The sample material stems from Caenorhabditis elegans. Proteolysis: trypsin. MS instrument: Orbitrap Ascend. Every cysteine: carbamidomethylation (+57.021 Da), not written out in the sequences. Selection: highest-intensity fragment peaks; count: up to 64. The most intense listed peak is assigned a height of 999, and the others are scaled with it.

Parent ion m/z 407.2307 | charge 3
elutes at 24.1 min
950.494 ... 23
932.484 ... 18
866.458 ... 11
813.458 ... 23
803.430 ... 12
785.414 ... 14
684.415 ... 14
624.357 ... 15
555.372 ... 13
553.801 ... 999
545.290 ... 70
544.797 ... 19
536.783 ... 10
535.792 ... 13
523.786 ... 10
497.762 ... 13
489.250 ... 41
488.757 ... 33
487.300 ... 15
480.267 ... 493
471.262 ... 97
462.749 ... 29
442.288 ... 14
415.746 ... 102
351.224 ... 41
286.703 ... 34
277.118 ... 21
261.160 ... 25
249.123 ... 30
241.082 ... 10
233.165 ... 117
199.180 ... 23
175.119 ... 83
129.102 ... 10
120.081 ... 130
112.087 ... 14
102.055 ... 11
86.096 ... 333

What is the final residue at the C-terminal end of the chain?
That is arginine (R).

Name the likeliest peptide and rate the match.
IFEEEIKRR
Assignment confidence: 99%
Could also be: nothing close

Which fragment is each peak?
y8^2 (553.801) | y7^2 (480.267) | imm L/I (86.096) | imm F (120.081) | a2 (233.165) | y6^2 (415.746) | y7-18^2 (471.262) | y1 (175.119) | y8-17^2 (545.290) | y5^2 (351.224) | y4^2 (286.703) | int. FE-28 (249.123) | b2 (261.160) | y6-17 (813.458) | int. FE (277.118) | y8-18^2 (544.797) | y3-17 (442.288) | y5-17 (684.415) | imm R-17 (112.087) | y4-17 (555.372) | imm E (102.055)

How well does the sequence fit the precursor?
Computed m/z 407.2313, giving -1.5 ppm error.

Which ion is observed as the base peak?
m/z 553.801 represents y8^2, namely the last 8 residues (FEEEIKRR), charge 2+.

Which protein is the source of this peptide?
Chromosome condensation protein dpy-27 (dpy-27, P48996), residues 1348 to 1356.

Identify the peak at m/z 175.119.
mz=175.119; ion=y1; description=the last residue (R), charge 1+